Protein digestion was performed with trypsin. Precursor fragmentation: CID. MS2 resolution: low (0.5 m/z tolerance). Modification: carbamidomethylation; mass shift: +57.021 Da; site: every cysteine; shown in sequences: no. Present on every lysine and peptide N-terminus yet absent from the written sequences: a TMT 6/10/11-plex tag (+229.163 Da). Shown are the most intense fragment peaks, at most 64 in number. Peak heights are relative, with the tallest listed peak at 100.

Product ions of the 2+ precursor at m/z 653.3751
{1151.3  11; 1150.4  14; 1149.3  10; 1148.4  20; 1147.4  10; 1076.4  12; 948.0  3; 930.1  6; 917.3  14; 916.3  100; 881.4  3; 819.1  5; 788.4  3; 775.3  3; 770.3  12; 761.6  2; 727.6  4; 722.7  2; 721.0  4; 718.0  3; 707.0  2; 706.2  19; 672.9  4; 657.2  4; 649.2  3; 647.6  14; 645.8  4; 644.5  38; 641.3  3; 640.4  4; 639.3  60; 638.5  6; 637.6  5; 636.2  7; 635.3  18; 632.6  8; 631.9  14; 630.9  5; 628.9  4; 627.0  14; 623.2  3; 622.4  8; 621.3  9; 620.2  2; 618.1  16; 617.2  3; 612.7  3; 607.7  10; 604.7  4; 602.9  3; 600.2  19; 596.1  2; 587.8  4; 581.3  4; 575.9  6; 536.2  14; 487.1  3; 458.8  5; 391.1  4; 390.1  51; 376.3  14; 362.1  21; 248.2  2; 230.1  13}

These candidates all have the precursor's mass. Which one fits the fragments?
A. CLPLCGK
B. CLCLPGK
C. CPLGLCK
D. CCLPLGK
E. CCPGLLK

Choice C, CPLGLCK. Matches among the b and y ions: 7 for A, 5 for B, 13 for C, 5 for D and 7 for E.

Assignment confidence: almost certain, 99%
Peak annotations:
y6: 916.3
b4-H2O: 639.3
b1: 390.1
precursor-H2O^2+: 644.5
a1: 362.1
y4: 706.2
b3: 600.2
y1: 376.3
y2: 536.2
y6 isotope: 917.3
b5: 770.3
y6^2+: 458.8
b1 isotope: 391.1
b4: 657.2
b4-H2O isotope: 640.4
b2: 487.1
y3: 649.2